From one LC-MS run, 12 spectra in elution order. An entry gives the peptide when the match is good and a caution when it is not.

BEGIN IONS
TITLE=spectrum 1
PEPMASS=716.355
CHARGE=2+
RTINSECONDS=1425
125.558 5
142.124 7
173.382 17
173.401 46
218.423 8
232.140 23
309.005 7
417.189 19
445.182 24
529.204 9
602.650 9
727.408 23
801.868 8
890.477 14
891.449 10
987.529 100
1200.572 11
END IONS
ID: YGSHPYPVIAN(+0.98)GR
How sure: 90%
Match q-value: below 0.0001
Peaks accounted for: y2+ = 232.140, a4+ = 417.189, b4+ = 445.182, y7+ = 727.408, y8+ = 890.477, y9+ = 987.529, b11+ = 1200.572

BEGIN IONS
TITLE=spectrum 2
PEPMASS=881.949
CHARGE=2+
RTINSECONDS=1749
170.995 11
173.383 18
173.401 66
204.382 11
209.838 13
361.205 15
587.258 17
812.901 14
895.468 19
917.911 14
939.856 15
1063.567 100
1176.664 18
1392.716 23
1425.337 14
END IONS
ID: C(+57.02)PLTDLPAPNGQVPQR
How sure: 90%
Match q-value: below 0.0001
Peaks accounted for: b5+ = 587.258, y8+ = 895.468, y10+ = 1063.567, y11+ = 1176.664, y13+ = 1392.716

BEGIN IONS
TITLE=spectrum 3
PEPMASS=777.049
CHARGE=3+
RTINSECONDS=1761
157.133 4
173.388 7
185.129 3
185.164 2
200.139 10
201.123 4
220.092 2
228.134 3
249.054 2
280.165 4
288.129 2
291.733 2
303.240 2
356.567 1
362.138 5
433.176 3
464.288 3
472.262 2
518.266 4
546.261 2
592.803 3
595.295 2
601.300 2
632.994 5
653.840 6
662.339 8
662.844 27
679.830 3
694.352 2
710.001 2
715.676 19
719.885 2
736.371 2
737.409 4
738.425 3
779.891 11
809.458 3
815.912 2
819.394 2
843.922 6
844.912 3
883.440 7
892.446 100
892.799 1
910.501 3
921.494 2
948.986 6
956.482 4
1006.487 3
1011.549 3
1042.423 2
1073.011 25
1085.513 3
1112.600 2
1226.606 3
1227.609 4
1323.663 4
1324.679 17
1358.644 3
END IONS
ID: IAPC(+47.98)LPGASLSSVEGDEHKGSVK
How sure: 40%
Peaks accounted for: a2+ = 157.133, b2+ = 185.129, int(SL) = 201.123, int(PC(+47.98)) = 249.054, int(PC(+47.98)L) = 362.138, b4+ = 433.176, a5+ = 518.266, b5+ = 546.261, y11++ = 592.803, y13++ = 679.830, y21+++ = 715.676, y14++ = 736.371, y15++ = 779.891, y17++ = 843.922, y18-H2O++ = 883.440, y18++ = 892.446, y19++ = 948.986, y9+ = 956.482, y21++ = 1073.011, y10+ = 1085.513, b13-H2O+ = 1226.606, b13-H2O+ 13C = 1227.609, y13+ = 1358.644

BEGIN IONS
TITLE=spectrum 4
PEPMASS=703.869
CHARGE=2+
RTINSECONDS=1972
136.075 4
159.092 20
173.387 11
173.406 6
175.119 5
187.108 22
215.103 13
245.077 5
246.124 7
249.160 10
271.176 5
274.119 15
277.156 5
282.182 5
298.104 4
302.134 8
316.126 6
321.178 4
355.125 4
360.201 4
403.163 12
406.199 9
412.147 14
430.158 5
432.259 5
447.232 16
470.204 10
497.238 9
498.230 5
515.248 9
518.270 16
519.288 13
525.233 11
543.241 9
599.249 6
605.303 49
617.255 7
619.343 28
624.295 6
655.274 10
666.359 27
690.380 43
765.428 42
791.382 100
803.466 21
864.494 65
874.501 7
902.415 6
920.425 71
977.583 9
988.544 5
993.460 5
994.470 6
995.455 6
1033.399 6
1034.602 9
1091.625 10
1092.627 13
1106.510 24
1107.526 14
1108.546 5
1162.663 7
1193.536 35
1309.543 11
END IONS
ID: Q(+0.98)DAGGIVVFSGTVR
How sure: 99%
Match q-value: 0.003
Peaks accounted for: y1+ = 175.119, b2+ = 245.077, b3-H2O+ = 298.104, b4-H2O+ = 355.125, b5-H2O+ = 412.147, b5+ = 430.158, y4+ = 432.259, a6+ = 515.248, y5+ = 519.288, b6-H2O+ = 525.233, b6+ = 543.241, b7-H2O+ = 624.295, y6+ = 666.359, y7+ = 765.428, y8+ = 864.494, y9+ = 977.583, y10+ = 1034.602, y11+ = 1091.625, y11+ 13C = 1092.627, y12+ = 1162.663

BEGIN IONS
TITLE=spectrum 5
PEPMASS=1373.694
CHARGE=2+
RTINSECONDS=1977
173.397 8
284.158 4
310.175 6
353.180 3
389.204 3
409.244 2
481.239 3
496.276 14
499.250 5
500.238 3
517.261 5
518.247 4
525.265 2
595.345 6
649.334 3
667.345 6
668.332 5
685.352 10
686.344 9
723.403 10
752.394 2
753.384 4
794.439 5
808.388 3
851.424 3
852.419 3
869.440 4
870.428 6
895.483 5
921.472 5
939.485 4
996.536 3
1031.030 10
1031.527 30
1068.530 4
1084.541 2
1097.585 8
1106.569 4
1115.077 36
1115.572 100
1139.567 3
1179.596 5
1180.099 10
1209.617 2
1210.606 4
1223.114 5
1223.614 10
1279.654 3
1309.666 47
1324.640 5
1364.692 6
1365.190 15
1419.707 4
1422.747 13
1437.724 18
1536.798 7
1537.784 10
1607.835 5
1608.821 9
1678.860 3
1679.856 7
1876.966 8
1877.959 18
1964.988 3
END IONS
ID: TSLSQPAPSPTAAN(+0.98)LPDTTTAGAVSVYK
How sure: 70%
Peaks accounted for: b3-H2O+ = 284.158, y2+ = 310.175, int(PAPS) = 353.180, b4+ = 389.204, y3+ = 409.244, y4+ = 496.276, b5-H2O+ = 499.250, b5-NH3+ = 500.238, b5+ = 517.261, int(PSPTAA) = 525.265, y5+ = 595.345, b7-H2O+ = 667.345, b7-NH3+ = 668.332, b7+ = 685.352, y7+ = 723.403, y8+ = 794.439, b9-H2O+ = 851.424, b9-NH3+ = 852.419, b9+ = 869.440, y9+ = 895.483, y19++ = 939.485, y10+ = 996.536, y21++ = 1031.527, y11+ = 1097.585, y23-H2O++ = 1106.569, y23++ = 1115.572, y24++ = 1179.596, y24++ 13C = 1180.099, b13+ = 1209.617, y25++ = 1223.114, y25++ 13C = 1223.614, y26++ = 1279.654, y13+ = 1309.666, b14+ = 1324.640, precursor-H2O++ = 1364.692, precursor-NH3++ = 1365.190, b15-H2O+ = 1419.707, y14+ = 1422.747, b15+ = 1437.724, y15+ = 1537.784, y16+ = 1608.821, y17+ = 1679.856, y19+ = 1877.959, y20+ = 1964.988

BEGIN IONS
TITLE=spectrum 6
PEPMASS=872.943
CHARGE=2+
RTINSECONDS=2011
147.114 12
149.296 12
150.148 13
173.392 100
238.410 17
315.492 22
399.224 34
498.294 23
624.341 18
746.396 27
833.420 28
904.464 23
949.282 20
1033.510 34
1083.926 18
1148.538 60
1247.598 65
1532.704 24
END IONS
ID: VIDAVVDQ(+0.98)ASPTLEMR
How sure: 99%
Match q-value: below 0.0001
Peaks accounted for: b4+ = 399.224, b5+ = 498.294, y6+ = 746.396, y7+ = 833.420, y8+ = 904.464, y9+ = 1033.510, y10+ = 1148.538, y11+ = 1247.598, y14+ = 1532.704

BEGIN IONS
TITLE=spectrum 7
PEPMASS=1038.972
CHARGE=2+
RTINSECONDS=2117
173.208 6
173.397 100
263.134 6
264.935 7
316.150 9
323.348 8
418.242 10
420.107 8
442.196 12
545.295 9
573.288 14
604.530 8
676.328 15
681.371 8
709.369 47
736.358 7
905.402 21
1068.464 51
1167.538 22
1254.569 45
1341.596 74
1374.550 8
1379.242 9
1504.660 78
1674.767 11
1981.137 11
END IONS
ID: SDLSGLYSSVYNDEQ(+0.98)GVSR
How sure: 95%
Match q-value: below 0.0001
Peaks accounted for: b3+ = 316.150, y4+ = 418.242, b5-H2O+ = 442.196, a6+ = 545.295, b6+ = 573.288, y6+ = 676.328, b7+ = 736.358, y8+ = 905.402, y9+ = 1068.464, y10+ = 1167.538, y11+ = 1254.569, y12+ = 1341.596, y13+ = 1504.660, y15+ = 1674.767

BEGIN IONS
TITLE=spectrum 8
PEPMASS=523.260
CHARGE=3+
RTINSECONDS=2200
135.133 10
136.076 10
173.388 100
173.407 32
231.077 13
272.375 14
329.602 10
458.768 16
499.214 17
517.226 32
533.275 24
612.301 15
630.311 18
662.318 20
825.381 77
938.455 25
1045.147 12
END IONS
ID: SAESAAIIYQ(+0.98)WAEK
How sure: 90%
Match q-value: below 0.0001
Peaks accounted for: imm. Y = 136.076, b6-H2O+ = 499.214, b6+ = 517.226, y4+ = 533.275, b7-H2O+ = 612.301, b7+ = 630.311, y5+ = 662.318, y6+ = 825.381, y7+ = 938.455

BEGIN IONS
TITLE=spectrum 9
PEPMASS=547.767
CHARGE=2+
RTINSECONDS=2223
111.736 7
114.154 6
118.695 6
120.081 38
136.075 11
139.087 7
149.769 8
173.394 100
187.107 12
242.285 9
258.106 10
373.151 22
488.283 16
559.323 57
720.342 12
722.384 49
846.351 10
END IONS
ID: unknown

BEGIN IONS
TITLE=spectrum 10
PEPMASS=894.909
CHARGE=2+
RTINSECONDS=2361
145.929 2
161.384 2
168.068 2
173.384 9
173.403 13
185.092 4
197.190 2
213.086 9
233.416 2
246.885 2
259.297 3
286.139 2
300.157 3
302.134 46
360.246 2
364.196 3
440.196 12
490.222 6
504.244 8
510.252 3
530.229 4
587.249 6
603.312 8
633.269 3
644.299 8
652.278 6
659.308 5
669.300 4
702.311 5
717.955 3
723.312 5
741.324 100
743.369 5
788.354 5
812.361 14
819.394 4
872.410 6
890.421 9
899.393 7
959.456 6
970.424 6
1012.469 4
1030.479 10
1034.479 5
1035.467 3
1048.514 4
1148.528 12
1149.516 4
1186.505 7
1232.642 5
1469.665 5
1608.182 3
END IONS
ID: GFIDAVSEASAPGGPMPDA
How sure: 99%
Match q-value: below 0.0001; Peptide ends: one end was not made by the enzyme
Peaks accounted for: int(PD-CO) = 185.092, int(PD) = 213.086, int(DAV) = 286.139, int(IDA) = 300.157, y3+ = 302.134, int(PGGPM) = 440.196, b5+ = 504.244, y5+ = 530.229, y6+ = 587.249, b6+ = 603.312, y8-H2O+ = 723.312, y8+ = 741.324, y9+ = 812.361, b8+ = 819.394, b9-H2O+ = 872.410, b9+ = 890.421, y10+ = 899.393, b10-H2O+ = 959.456, y11+ = 970.424, b11-H2O+ = 1030.479, y13+ = 1186.505, b16-H2O+ = 1469.665

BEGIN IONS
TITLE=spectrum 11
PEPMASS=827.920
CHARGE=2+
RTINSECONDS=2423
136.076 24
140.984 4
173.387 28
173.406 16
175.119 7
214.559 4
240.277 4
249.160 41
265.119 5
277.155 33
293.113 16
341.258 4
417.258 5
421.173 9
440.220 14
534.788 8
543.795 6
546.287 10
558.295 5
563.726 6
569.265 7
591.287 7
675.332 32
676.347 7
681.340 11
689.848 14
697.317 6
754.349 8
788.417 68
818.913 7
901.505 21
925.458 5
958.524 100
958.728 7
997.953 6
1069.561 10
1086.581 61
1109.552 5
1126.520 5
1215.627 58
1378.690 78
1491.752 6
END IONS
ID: YLYEQGILEELER
How sure: 99%
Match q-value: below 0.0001; Peptide ends: one end was not made by the enzyme
Peaks accounted for: imm. Y = 136.076, y1+ = 175.119, a2+ = 249.160, int(YE-CO) = 265.119, b2+ = 277.155, int(YE) = 293.113, int(YEQ) = 421.173, b3+ = 440.220, y9-H2O++ = 534.788, y9++ = 543.795, y4+ = 546.287, b4+ = 569.265, y5+ = 675.332, y11-NH3++ = 681.340, y11++ = 689.848, b5+ = 697.317, b6+ = 754.349, y6+ = 788.417, precursor-H2O++ = 818.913, y7+ = 901.505, y8+ = 958.524, y9-NH3+ = 1069.561, y9+ = 1086.581, b9+ = 1109.552, y10+ = 1215.627, y11+ = 1378.690

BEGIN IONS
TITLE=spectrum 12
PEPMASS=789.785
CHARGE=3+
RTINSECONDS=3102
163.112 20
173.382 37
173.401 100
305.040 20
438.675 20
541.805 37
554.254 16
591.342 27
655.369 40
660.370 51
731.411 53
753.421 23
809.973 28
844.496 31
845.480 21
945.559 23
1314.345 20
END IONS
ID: EAQHVPPPLIVAGLTLAGLVTDR
How sure: 90%
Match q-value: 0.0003; Peptide ends: one end was not made by the enzyme
Peaks accounted for: b10++ = 541.805, b11++ = 591.342, b13++ = 655.369, y6+ = 660.370, y7+ = 731.411, b15-H2O++ = 753.421, b16-H2O++ = 809.973, y8+ = 844.496, b17-H2O++ = 845.480

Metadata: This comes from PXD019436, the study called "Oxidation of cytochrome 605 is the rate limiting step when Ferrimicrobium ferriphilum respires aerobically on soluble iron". The sample originates from Ferrimicrobium acidiphilum DSM 19497. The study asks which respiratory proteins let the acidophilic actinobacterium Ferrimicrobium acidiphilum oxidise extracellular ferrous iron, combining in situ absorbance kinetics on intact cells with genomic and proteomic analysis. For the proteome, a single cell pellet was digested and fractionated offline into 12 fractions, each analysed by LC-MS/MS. Recorded for this sample: run type: fraction series; strain: DSM 19497; material: cells; fraction: basic reverse phase fraction 08. The sample was digested using trypsin. Fragmentation: HCD; instrument: Orbitrap Fusion.